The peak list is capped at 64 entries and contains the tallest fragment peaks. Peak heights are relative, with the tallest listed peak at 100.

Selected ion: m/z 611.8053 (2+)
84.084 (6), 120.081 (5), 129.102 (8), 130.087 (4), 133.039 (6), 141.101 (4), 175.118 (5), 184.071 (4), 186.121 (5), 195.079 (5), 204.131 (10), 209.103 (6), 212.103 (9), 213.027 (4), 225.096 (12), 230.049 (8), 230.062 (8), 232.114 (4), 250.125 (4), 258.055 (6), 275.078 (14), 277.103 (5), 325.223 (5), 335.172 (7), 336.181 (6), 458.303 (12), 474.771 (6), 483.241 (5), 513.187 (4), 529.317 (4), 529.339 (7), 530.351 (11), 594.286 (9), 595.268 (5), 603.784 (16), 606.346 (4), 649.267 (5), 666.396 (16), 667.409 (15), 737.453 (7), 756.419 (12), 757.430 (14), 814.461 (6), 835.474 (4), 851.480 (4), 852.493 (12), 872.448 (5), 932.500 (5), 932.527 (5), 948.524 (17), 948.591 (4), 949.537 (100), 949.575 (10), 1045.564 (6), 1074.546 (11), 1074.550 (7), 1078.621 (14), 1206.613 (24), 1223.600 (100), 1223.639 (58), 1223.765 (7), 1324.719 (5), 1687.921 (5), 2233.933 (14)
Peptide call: C[Carbamidomethyl]NPNAHAGIIR
Confidence: 90%
PTMs: carbamidomethylation on C1
Chemical formula: C50H83N19O15S
Calculated monoisotopic mass: 1221.6037 Da
Precursor mass error: -6.2 ppm
Explained intensity: 13%
Backbone bonds with an ion: 6 of 10
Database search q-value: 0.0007
From protein: Ribonucleoside-diphosphate reductase subunit alpha (nrdA, P55982)
Location: 411-421
Taxon: Helicobacter pylori
Order taken from the database: C1-N2, N4-A5, G8-I10
Explained peaks:
175.118	y1
258.055	b2-NH3
275.078	b2
458.303	y4
474.771	y9^2
529.339	y5
666.396	y6
851.480	y8
948.524	y9
1045.564	y10-NH3

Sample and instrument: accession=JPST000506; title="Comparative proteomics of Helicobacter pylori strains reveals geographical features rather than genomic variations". Recorded for this sample: organism: Helicobacter pylori. Cleaved with trypsin.